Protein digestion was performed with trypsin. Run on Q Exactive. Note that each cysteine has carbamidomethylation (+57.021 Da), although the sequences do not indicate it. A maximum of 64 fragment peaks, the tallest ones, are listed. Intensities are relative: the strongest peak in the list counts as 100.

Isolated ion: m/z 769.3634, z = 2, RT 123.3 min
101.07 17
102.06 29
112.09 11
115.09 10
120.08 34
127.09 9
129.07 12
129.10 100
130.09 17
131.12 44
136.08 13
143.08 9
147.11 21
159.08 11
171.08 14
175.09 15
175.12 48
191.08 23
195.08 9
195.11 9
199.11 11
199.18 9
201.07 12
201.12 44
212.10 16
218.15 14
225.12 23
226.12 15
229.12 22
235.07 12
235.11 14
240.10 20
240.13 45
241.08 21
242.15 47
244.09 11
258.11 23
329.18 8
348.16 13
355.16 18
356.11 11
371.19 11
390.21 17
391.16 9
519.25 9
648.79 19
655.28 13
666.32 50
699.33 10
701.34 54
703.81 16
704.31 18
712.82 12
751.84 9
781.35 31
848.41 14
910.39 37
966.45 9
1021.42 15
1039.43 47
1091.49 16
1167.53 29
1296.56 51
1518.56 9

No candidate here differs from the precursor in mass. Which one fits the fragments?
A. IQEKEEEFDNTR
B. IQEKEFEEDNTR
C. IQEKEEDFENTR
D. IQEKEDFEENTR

C, IQEKEEDFENTR.

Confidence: almost certain
Explained peaks: y1 175.12, y3 390.21, y4 519.25, y5 666.32, y6 781.35, y7 910.39, y8 1039.43, y9 1167.53, y10 1296.56, y10++ 648.79, y11++ 712.82, b2 242.15, b3 371.19, y8-H2O 1021.42, y11-H2O++ 703.81, y11-NH3++ 704.31, b2-NH3 225.12, internal FEN 391.16, imm Q 101.07, imm E 102.06, imm R-NH3 112.09, imm F 120.08